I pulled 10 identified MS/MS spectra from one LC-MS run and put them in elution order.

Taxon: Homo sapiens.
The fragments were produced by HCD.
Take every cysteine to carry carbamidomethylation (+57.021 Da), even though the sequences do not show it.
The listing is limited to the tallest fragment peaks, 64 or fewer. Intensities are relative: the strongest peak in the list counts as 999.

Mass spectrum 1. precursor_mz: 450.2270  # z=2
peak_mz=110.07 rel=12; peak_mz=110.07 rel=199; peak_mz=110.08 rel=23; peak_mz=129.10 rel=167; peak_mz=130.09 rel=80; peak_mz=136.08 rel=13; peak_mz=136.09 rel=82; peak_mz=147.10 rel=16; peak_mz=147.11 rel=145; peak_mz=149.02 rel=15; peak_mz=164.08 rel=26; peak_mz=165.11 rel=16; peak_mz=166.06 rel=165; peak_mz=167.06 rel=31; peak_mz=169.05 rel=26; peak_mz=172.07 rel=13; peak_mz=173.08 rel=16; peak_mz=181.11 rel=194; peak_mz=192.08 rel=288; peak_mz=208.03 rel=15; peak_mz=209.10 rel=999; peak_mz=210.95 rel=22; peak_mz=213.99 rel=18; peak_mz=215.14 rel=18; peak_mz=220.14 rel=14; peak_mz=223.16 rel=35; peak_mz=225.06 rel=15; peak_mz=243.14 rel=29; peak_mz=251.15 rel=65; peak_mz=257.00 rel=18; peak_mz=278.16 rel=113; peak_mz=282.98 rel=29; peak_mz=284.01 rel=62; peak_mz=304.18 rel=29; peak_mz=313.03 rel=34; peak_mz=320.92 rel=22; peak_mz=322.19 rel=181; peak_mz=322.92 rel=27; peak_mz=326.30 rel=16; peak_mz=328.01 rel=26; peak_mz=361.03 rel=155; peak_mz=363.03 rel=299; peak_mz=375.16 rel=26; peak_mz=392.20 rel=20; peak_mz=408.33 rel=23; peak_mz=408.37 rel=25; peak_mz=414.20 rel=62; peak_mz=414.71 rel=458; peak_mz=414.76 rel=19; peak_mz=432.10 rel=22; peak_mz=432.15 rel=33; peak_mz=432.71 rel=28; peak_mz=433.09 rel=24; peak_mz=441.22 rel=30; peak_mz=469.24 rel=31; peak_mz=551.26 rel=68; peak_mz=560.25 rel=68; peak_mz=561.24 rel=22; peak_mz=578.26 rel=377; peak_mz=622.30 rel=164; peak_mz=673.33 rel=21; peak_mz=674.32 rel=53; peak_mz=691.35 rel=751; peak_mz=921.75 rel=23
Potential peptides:
  AHIEGNMK (prob. 99%)
Modified residues: none
Peak identities:
209.10,b2
691.35,y6
414.71,y7(2+)
578.26,y5
110.07,imm H
181.11,a2
322.19,b3
129.10,y1-18
622.30,b6
147.11,y1
278.16,y2
130.09,y1-17
560.25,y5-18
251.15,internal HI
414.20,internal IEGN
674.32,y6-17
223.16,internal HI-28
441.22,parent-18(2+)
243.14,internal IE
304.18,b3-18
392.20,y3
215.14,internal IE-28
172.07,internal GN

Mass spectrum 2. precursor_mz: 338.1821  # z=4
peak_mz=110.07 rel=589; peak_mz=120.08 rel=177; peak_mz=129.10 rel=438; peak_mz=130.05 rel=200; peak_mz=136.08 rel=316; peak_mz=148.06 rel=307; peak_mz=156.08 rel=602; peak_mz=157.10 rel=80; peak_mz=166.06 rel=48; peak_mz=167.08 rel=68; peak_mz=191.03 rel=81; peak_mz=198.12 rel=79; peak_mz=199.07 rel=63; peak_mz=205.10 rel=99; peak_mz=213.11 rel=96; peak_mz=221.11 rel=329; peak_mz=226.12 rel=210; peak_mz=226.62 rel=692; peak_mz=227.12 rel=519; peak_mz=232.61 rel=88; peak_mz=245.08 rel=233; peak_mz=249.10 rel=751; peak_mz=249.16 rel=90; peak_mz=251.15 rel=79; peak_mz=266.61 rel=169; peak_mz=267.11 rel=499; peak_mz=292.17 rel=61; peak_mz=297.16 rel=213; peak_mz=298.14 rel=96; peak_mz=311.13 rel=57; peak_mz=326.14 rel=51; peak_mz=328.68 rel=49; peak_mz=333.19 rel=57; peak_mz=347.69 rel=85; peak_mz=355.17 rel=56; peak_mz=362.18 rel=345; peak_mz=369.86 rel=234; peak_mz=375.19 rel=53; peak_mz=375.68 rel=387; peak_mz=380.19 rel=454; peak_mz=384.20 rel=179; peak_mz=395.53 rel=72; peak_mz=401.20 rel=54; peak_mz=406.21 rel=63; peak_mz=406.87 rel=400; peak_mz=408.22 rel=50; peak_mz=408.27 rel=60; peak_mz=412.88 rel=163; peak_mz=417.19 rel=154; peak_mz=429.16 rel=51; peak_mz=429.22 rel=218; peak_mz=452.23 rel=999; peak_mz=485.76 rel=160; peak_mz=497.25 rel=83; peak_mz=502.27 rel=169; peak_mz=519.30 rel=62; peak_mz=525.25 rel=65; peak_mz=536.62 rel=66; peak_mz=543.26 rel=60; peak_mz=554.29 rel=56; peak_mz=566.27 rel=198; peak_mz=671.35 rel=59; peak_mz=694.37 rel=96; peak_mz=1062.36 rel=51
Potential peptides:
  IEHLYKNPQAH (prob. 99%)
Modified residues: none
Peak identities:
452.23,y4
249.10,internal EH-18
226.62,y4(2+)
156.08,y1
110.07,imm H
227.12,y2
267.11,internal EH
380.19,b3
362.18,b3-18
136.08,imm Y
369.86,y9(3+)
429.22,y7(2+)
297.16,internal PQA
226.12,internal PQ
566.27,y5
412.88,y10(3+)
485.76,y8(2+)
694.37,y6
347.69,y6(2+)
198.12,internal PQ-28
251.15,internal HL
406.21,internal YKN
519.30,internal LYKN
292.17,internal YK
543.26,internal EHLY
554.29,y9(2+)
355.17,y3

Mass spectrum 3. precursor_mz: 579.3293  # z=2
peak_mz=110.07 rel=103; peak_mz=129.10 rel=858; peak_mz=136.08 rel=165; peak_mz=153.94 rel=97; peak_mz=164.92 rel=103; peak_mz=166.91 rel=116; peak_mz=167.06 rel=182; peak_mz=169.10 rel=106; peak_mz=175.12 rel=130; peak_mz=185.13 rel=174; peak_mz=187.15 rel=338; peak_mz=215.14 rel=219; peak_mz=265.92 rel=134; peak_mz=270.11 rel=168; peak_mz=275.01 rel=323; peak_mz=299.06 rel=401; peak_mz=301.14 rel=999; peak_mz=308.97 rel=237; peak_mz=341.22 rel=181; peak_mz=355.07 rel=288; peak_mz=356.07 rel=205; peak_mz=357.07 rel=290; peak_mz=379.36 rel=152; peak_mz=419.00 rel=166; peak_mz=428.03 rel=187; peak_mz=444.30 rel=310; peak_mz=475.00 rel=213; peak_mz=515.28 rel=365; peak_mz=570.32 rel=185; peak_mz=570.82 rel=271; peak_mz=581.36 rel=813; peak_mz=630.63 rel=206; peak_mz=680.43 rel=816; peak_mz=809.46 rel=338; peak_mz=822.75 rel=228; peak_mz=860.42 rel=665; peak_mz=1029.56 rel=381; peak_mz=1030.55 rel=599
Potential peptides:
  KGYEVHGIVR (prob. 99%)
Modified residues: none
Peak identities:
680.43,y6
581.36,y5
1029.56,y9
515.28,y9(2+)
809.46,y7
444.30,y4
570.82,parent-17(2+)
570.32,parent-18(2+)
136.08,imm Y
175.12,y1
169.10,b2-17
110.07,imm H

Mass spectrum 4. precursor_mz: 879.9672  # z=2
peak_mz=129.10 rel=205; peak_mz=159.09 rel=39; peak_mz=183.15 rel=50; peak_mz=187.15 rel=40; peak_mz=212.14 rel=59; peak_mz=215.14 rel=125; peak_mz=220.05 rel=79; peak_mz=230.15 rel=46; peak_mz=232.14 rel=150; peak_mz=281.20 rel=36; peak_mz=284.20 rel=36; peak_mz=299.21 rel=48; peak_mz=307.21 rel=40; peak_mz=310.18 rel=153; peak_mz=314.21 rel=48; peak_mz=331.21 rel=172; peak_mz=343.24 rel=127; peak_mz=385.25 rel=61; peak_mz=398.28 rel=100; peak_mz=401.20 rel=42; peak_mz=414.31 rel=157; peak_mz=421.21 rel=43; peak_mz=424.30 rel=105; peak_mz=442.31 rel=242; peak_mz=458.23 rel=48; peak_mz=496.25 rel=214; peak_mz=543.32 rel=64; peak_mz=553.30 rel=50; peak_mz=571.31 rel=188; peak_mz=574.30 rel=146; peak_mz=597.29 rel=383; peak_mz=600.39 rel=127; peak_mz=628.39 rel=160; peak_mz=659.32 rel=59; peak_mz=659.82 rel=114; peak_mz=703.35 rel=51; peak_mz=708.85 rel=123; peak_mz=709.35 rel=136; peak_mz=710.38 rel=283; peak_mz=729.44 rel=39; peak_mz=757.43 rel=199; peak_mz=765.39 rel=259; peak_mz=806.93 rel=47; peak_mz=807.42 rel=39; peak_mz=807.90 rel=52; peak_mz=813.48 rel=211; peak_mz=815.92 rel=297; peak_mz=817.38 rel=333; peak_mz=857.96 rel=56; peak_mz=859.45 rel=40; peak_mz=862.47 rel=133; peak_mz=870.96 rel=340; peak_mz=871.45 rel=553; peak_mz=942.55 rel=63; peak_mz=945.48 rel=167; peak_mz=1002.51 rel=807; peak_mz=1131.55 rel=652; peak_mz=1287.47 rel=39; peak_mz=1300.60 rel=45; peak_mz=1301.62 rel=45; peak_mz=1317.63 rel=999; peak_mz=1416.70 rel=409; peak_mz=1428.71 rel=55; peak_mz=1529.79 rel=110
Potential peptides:
  KTIVWEGKNENEVGR (prob. 99%)
Modified residues: none
Peak identities:
1317.63,y11
1002.51,y9
1131.55,y10
871.45,parent-17(2+)
1416.70,y12
870.96,parent-18(2+)
817.38,y7
815.92,y14(2+)
765.39,y13(2+)
442.31,b4
757.43,b6
331.21,y3
945.48,y8
628.39,b5
414.31,a4
232.14,y2
574.30,y5
709.35,y12(2+) 13C
600.39,a5
343.24,b3
215.14,internal TI
708.85,y12(2+)
1529.79,y13
424.30,b4-18
942.55,b8
212.14,b2-18
659.32,y11(2+)
1428.71,b12
703.35,y6
314.21,internal TIV
806.93,y14-18(2+)
230.15,b2
1300.60,y11-17
187.15,internal TI-28
159.09,imm W
807.42,y14-17(2+)

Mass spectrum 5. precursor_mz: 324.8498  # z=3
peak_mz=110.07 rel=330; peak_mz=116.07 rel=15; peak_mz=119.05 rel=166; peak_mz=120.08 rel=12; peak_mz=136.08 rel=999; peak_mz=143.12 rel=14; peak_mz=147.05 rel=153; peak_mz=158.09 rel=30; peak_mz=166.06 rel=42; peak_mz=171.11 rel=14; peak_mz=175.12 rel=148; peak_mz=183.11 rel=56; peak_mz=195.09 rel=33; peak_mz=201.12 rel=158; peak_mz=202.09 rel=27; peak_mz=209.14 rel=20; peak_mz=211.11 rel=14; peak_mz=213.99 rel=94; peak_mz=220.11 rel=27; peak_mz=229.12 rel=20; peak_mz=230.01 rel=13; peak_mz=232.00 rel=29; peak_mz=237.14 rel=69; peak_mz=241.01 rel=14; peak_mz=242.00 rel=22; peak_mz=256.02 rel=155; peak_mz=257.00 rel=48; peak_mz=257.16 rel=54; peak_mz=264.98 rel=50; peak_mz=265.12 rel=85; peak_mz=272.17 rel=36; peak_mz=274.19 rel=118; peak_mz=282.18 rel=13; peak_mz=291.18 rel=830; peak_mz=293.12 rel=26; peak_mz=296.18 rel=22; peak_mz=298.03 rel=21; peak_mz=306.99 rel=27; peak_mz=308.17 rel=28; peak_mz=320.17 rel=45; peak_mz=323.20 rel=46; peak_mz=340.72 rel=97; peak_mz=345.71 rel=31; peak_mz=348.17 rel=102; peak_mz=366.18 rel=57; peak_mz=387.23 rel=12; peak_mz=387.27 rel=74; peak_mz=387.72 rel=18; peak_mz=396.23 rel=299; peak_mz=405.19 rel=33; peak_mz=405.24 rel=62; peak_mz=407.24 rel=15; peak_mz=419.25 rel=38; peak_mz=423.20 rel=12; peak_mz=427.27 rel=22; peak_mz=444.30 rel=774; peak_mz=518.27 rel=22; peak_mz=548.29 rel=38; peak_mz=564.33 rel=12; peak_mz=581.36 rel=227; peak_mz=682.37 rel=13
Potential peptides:
  YEVHGIVR (prob. 99%)
Modified residues: none
Peak identities:
136.08,imm Y
291.18,y5(2+)
444.30,y4
110.07,imm H
396.23,y7-18(2+)
581.36,y5
201.12,internal EV-28
175.12,y1
274.19,y2
348.17,internal EVH-18
340.72,y6(2+)
387.27,y3
237.14,internal VH
405.24,y7(2+)
366.18,internal EVH
257.16,y2-17
195.09,internal HG
158.09,y1-17
308.17,internal HGI
293.12,b2
427.27,y4-17
209.14,internal VH-28
229.12,internal EV
407.24,internal VHGI
211.11,internal EV-18
143.12,internal GI-28
171.11,internal GI
423.20,internal EVHG
564.33,y5-17

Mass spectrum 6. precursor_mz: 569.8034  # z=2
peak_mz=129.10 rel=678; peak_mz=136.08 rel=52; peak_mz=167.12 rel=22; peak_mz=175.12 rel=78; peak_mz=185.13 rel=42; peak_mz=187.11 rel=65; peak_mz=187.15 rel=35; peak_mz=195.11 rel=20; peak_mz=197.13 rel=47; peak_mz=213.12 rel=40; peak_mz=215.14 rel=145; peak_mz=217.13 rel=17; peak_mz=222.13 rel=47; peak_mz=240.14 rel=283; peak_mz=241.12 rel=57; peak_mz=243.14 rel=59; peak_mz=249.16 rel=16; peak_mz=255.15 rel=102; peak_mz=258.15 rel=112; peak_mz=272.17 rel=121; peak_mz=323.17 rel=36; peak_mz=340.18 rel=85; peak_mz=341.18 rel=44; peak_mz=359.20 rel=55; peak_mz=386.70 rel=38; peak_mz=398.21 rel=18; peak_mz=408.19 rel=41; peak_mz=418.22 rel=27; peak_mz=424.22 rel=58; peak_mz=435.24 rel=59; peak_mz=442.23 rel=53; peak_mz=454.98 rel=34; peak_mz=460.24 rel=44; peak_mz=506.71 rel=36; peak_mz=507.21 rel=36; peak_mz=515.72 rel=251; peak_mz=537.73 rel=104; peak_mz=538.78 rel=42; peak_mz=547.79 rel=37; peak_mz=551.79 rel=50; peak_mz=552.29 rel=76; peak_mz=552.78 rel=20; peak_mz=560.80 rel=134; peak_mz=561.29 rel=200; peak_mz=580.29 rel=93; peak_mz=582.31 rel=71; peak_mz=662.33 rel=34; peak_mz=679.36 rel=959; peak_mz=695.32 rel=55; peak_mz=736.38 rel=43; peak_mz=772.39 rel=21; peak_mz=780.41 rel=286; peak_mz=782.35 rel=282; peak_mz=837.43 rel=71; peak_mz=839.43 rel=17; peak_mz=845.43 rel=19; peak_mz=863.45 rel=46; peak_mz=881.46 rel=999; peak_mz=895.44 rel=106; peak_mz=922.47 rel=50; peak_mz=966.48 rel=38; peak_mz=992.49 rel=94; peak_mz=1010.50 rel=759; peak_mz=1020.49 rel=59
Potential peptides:
  KETTPFYPR (prob. 99%)
Modified residues: none
Peak identities:
881.46,y7
679.36,y5
1010.50,y8
780.41,y6
240.14,b2-18
561.29,parent-17(2+)
560.80,parent-18(2+)
272.17,y2
258.15,b2
255.15,y2-17
992.49,y8-18
340.18,y5(2+)
175.12,y1
582.31,y4
435.24,y3
241.12,b2-17
359.20,b3
442.23,b4-18
136.08,imm Y
863.45,y7-18
460.24,b4
341.18,b3-18
408.19,internal PFY
662.33,y5-17

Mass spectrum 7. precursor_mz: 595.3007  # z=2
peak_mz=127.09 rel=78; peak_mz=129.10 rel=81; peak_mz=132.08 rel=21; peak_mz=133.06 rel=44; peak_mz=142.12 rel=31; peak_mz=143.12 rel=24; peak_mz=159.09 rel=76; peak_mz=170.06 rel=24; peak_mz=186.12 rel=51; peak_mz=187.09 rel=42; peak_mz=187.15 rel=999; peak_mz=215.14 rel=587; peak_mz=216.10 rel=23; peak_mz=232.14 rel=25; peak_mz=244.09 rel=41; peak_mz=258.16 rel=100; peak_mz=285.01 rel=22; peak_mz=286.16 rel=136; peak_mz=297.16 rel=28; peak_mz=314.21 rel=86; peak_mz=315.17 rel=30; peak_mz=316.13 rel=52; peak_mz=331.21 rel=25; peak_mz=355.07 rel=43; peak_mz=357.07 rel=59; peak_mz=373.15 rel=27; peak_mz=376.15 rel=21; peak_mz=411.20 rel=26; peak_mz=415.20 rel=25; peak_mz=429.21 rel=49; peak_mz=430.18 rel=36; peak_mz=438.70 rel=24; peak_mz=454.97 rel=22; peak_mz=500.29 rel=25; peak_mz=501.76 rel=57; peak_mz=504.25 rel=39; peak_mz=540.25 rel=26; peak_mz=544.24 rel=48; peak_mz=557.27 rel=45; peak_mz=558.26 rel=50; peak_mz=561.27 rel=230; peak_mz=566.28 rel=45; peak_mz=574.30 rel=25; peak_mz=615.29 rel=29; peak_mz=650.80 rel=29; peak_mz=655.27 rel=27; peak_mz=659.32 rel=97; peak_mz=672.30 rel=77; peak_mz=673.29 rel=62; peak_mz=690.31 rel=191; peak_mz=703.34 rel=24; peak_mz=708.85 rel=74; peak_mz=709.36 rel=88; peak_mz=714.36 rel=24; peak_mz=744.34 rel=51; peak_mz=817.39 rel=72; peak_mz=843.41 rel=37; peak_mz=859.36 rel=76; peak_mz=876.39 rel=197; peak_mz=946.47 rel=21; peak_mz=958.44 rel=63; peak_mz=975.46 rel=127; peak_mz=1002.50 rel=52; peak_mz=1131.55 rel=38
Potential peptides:
  TIVWEGKNEN (prob. 99%)
Modified residues: none
Peak identities:
187.15,a2
215.14,b2
561.27,y5
876.39,y7
690.31,y6
286.16,internal VW
975.46,y8
258.16,internal VW-28
314.21,b3
672.30,y6-18
859.36,y7-17
159.09,imm W
958.44,y8-17
673.29,y6-17
316.13,internal WE
186.12,internal GK
429.21,internal EGKN
544.24,y5-17
133.06,y1
244.09,y2-18
504.25,y4
430.18,y7-17(2+)
315.17,internal EGK
297.16,internal EGK-18
373.15,internal WEG
415.20,internal VWE
500.29,b4
438.70,y7(2+)
376.15,y3

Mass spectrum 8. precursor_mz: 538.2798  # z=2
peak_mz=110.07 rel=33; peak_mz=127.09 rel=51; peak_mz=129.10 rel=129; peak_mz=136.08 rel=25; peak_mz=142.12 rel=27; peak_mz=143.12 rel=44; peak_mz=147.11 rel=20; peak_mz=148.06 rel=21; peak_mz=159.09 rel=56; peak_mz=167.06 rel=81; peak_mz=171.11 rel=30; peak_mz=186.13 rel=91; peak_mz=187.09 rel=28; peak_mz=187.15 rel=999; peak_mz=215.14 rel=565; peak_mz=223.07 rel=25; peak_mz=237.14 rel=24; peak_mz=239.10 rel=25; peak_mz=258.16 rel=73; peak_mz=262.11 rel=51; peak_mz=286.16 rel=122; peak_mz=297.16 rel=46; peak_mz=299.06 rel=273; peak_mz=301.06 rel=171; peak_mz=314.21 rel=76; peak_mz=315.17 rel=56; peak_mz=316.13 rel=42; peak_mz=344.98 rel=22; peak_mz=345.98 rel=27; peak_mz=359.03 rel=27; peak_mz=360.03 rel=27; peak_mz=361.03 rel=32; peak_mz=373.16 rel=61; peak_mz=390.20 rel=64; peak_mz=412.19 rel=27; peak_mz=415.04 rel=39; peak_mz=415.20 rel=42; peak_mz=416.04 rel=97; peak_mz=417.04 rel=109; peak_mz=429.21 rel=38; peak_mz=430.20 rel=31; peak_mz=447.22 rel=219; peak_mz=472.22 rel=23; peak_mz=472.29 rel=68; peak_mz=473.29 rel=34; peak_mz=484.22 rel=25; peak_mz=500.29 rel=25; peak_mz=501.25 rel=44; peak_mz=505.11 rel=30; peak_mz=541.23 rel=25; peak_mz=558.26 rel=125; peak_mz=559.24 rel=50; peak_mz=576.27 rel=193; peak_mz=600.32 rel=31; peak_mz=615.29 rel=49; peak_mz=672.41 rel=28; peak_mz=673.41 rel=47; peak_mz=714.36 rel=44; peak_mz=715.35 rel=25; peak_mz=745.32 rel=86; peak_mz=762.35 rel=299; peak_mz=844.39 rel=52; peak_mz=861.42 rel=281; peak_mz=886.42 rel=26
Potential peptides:
  TIVWEGKNE (prob. 99%)
Modified residues: none
Peak identities:
187.15,a2
215.14,b2
762.35,y6
861.42,y7
447.22,y4
576.27,y5
558.26,y5-18
286.16,internal VW
186.13,internal GK
745.32,y6-17
314.21,b3
258.16,internal VW-28
472.29,a4
390.20,y3
373.16,y6-17(2+)
315.17,internal EGK
159.09,imm W
844.39,y7-17
262.11,y2
559.24,y5-17
297.16,internal EGK-18
501.25,internal WEGK
415.20,internal VWE
316.13,internal WE
429.21,y4-18
430.20,y4-17
500.29,b4
472.22,internal VWEG
148.06,y1

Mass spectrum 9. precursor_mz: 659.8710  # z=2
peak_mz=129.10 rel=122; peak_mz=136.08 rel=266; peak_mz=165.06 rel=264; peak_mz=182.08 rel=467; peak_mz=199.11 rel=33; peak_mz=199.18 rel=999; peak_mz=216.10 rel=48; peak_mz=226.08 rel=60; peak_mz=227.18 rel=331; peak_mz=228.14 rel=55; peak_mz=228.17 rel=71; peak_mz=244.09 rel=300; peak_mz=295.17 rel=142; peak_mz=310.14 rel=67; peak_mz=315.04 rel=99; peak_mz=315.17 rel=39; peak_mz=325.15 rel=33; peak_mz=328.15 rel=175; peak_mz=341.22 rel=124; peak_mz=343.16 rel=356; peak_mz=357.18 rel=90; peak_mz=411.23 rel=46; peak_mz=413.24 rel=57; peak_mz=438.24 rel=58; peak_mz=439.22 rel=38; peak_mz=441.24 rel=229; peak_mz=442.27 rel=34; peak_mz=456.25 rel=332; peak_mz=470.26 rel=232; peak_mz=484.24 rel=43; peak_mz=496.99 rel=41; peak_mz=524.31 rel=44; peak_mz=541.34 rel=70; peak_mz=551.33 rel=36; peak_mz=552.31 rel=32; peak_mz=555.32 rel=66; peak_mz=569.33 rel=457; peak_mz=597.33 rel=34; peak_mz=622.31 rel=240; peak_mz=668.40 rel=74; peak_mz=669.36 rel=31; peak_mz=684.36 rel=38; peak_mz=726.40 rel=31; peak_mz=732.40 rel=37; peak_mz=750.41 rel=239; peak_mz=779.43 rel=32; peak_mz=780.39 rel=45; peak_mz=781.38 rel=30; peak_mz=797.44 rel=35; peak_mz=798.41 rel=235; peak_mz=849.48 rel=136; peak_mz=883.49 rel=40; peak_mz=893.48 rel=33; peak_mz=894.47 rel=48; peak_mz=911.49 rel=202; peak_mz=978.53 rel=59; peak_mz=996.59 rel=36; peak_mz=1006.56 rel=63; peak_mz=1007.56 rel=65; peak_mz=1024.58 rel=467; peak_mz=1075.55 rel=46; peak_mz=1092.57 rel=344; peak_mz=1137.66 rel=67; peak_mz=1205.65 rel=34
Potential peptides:
  IINEVKPTEIY (prob. 99%)
Modified residues: none
Peak identities:
199.18,a2
182.08,y1
1024.58,b9
569.33,b5
343.16,internal NEV
1092.57,y9
456.25,internal INEV
227.18,b2
244.09,internal NE
136.08,imm Y
622.31,y5
750.41,y6
470.26,b4
441.24,internal PTEI
328.15,internal PTE
295.17,y2
849.48,y7
341.22,b3
357.18,internal INE
228.17,internal VK
541.34,a5
310.14,internal PTE-18
1137.66,b10
1007.56,b9-18 13C
1006.56,b9-18
226.08,internal NE-18
978.53,y8
228.14,internal IN
216.10,internal NE-28
1075.55,y9-17
732.40,y6-18
551.33,b5-18
996.59,a9
1205.65,y10
199.11,internal PT
325.15,internal NEV-18
552.31,b5-17

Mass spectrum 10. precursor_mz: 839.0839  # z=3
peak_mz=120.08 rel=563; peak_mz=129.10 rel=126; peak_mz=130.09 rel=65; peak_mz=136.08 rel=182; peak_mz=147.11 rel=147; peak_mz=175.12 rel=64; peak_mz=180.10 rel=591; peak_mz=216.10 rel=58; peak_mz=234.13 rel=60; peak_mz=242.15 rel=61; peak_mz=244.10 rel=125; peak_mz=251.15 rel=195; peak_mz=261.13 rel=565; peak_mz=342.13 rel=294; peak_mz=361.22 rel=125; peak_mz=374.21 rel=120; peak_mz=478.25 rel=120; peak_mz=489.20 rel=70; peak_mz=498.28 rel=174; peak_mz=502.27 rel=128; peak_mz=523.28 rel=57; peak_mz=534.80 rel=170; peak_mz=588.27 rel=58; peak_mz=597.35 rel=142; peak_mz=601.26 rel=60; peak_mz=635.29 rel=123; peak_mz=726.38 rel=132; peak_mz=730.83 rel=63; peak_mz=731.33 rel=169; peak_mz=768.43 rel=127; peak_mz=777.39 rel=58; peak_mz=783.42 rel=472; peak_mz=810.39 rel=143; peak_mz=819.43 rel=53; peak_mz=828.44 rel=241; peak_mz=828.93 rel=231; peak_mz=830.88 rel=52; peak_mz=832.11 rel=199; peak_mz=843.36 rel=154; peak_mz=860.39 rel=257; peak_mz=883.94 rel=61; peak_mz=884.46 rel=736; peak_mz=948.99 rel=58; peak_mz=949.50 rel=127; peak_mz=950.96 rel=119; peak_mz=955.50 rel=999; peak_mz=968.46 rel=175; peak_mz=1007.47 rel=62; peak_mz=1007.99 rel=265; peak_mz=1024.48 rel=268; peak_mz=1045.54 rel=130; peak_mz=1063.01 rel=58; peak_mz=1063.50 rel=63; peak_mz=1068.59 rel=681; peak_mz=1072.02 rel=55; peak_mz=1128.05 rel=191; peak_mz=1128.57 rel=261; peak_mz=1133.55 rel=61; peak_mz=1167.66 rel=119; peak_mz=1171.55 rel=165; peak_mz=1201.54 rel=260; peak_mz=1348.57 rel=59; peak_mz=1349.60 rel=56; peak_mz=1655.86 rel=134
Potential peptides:
  LM[Oxidation]LQNDEPEDFVIATGEVHSVR (prob. 99%)
Modified residues: oxidation on M2
Peak identities:
955.50,y9
884.46,y8
1068.59,y10
261.13,b2
120.08,imm F
783.42,y7
342.13,internal DEP
860.39,b7
828.44,y15(2+)
1128.05,y20(2+)
498.28,y4
534.80,y10(2+)
731.33,b6
843.36,b7-17
597.35,y5
1655.86,y15
726.38,y6
502.27,b4
361.22,y3
374.21,b3
478.25,y9(2+)
1167.66,y11
489.20,internal PEDF
175.12,y1
1007.47,y18(2+)
242.15,internal LQ
883.94,y16-18(2+)
1348.57,b11
1063.01,y19-17(2+)
588.27,internal PEDFV
819.43,y15-18(2+)